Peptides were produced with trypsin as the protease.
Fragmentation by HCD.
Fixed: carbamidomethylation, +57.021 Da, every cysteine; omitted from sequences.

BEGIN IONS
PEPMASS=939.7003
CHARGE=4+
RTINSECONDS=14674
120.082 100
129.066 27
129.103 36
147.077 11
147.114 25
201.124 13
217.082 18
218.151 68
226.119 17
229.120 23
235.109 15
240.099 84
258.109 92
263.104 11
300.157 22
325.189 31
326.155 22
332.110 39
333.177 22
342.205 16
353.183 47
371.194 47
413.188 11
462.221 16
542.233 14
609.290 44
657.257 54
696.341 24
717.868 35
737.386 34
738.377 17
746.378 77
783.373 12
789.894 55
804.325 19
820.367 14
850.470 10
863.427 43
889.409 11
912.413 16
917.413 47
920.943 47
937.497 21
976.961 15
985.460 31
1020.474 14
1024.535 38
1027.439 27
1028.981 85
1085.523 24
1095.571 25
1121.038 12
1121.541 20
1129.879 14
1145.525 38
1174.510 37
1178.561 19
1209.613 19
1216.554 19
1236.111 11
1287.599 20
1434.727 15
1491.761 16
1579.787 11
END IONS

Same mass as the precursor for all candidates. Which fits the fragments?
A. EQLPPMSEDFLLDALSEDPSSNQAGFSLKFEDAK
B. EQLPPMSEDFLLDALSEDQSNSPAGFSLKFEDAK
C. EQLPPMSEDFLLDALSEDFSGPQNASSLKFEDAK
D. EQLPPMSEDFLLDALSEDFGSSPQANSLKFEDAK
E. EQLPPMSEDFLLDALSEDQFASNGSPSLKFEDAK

C (EQLPPMSEDFLLDALSEDFSGPQNASSLKFEDAK).

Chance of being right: 0.99
Assigned peaks:
Imm-F 120.082
y1-H2O+ 129.103
y1+ 147.114
y2-NH3+ 201.124
internal-SE 217.082
y2+ 218.151
internal-PQ 226.119
internal-LD 229.120
internal-FS 235.109
b2-H2O+ 240.099
b2+ 258.109
internal-DF 263.104
internal-LDA 300.157
internal-PPM 326.155
internal-SED 332.110
y3+ 333.177
internal-LLD 342.205
b3-H2O+ 353.183
b3+ 371.194
internal-PPMS 413.188
y4+ 462.221
internal-PPMSE 542.233
y5+ 609.290
internal-PPMSED 657.257
b6+ 696.341
y13++ 717.868
y6+ 737.386
y14++ 746.378
b7+ 783.373
y15++ 789.894
y7+ 850.470
y16++ 863.427
b8+ 912.413
y17++ 920.943
y8+ 937.497
y18++ 985.460
y19-NH3++ 1020.474
y9+ 1024.535
b9+ 1027.439
y19++ 1028.981
y20++ 1085.523
y10+ 1095.571
y21++ 1121.038
y21++ M+1 1121.541
b10+ 1174.510
y22++ 1178.561
y11+ 1209.613
b11+ 1287.599
y13+ 1434.727
y14+ 1491.761